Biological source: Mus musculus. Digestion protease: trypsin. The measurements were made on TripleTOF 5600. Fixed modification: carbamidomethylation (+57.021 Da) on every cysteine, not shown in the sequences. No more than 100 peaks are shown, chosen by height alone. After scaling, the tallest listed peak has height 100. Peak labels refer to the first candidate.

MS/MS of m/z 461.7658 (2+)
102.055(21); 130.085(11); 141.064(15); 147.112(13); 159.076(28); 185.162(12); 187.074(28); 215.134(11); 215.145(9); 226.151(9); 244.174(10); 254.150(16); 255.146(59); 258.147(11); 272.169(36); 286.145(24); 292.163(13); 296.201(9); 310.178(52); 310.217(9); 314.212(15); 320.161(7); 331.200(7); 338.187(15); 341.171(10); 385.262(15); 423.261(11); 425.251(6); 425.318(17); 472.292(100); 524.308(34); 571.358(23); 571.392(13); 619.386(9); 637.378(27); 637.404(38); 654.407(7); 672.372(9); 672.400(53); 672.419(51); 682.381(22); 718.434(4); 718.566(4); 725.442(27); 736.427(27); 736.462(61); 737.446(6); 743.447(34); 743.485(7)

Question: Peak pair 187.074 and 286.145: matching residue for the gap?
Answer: Here the gap is 99.071, a match for valine (V) with its residue mass of 99.068.

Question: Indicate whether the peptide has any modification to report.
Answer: No reportable modification.

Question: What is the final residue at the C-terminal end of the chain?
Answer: It is lysine (K).

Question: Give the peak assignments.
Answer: [(736.462, "y(6)"), (310.178, "y(2)"), (637.404, "y(5)"), (524.308, "y(4)"), (159.076, "a(2)"), (187.074, "b(2)"), (286.145, "b(3)"), (102.055, "imm(E)"), (254.150, "y(4)-NH3++"), (147.112, "y(1)"), (130.085, "y(1)-NH3"), (258.147, "a(3)"), (423.261, "y(3)"), (619.386, "y(5)-H2O")]

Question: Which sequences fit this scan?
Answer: GEVLTLYK [99%]